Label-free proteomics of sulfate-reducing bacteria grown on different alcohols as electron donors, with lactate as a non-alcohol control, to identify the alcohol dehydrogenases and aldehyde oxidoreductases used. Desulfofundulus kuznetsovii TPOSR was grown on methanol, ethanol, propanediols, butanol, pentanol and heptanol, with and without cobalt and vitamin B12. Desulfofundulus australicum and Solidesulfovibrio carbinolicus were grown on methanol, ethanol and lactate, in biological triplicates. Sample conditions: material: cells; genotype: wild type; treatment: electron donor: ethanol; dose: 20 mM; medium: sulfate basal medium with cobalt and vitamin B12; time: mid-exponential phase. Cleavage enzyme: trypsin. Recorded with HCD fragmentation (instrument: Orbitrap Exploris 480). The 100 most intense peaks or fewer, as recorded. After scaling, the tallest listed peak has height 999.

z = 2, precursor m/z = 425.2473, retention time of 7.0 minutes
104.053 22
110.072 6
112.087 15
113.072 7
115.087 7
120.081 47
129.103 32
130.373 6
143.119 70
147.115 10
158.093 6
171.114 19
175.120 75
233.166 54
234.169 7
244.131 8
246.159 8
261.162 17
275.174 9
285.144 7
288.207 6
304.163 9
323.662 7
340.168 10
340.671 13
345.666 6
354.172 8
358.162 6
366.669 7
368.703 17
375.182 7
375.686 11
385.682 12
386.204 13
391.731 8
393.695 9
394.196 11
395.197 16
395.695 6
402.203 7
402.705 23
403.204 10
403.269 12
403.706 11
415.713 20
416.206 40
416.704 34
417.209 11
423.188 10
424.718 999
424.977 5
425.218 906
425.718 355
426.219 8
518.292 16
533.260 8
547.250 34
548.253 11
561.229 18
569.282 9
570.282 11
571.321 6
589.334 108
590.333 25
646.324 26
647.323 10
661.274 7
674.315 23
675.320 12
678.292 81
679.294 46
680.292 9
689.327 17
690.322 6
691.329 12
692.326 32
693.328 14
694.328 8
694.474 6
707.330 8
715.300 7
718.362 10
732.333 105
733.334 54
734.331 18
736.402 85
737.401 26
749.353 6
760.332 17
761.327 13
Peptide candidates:
- IFADKAGK (prob. 99%)
Elemental formula: C39H64N10O11; Matched intensity: 12%; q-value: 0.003; Protein: Glycosyltransferase RgtA/B/C/D-like domain-containing protein (C3Y92_07850, A0A4P6HJ83); Position in protein: 887-894
Explained peaks:
147.115  y1 +K
275.174  y3 +AG
403.269  y4 +K
518.292  y5 +D
589.334  y6 +A
736.402  y7 +F
368.703  y7^2+
261.162  b2 +IF
129.103  y1-18
571.321  y6-18
233.166  a2
386.204  int ADKA
120.081  imm F
234.169  a2 13C
590.333  y6 13C
737.401  y7 13C